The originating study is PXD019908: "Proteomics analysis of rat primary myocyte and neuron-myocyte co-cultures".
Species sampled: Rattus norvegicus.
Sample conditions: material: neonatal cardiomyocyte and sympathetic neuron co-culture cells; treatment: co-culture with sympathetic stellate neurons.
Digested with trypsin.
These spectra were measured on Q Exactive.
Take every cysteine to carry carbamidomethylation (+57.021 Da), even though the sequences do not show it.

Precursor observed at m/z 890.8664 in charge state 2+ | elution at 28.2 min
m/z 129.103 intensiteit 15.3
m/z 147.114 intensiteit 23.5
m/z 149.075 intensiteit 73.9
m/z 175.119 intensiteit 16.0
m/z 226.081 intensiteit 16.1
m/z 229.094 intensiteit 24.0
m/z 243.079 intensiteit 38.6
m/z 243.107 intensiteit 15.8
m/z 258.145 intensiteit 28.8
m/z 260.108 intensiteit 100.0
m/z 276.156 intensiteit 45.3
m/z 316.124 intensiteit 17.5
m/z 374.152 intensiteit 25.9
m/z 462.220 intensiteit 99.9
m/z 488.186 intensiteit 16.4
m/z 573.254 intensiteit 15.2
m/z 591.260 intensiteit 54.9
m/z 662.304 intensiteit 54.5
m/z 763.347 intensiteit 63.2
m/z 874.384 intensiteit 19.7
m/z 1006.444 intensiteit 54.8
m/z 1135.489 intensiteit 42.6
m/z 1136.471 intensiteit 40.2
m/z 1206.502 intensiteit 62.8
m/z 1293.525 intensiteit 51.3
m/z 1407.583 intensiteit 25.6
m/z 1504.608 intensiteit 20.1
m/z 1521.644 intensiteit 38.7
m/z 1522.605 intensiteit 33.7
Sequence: MQNNSAENETAEGEEK (confidence 99%)
PTMs: none | Molecular formula: C68H109N21O33S | Precursor mass error: -2.0 ppm | Share of listed intensity explained: 84% | Backbone bonds with an ion: 12 of 15 | Protein: Non-muscle caldesmon (Cald1, Q62736) | Position in protein: 131-146 | Taxon: Rattus norvegicus | Residues the ladder does not order: M1-Q2, N8-E9, G13-E14
Labelled peaks: 147.114 (y_1 +K), 276.156 (y_2 +E), 462.220 (y_4 +GE), 591.260 (y_5 +E), 662.304 (y_6 +A), 763.347 (y_7 +T), 1006.444 (y_9 +NE), 1135.489 (y_10 +E), 1206.502 (y_11 +A), 1293.525 (y_12 +S), 1407.583 (y_13 +N), 1521.644 (y_14 +N), 260.108 (b_2 +MQ), 374.152 (b_3 +N), 488.186 (b_4 +N), 129.103 (y_1-H2O), 258.145 (y_2-H2O), 573.254 (y_5-H2O), 874.384 (y_8-H2O), 1504.608 (y_14-NH3), 243.079 (b_2-NH3), 229.094 (int(NN)), 243.107 (int(QN)), 316.124 (int(NNS))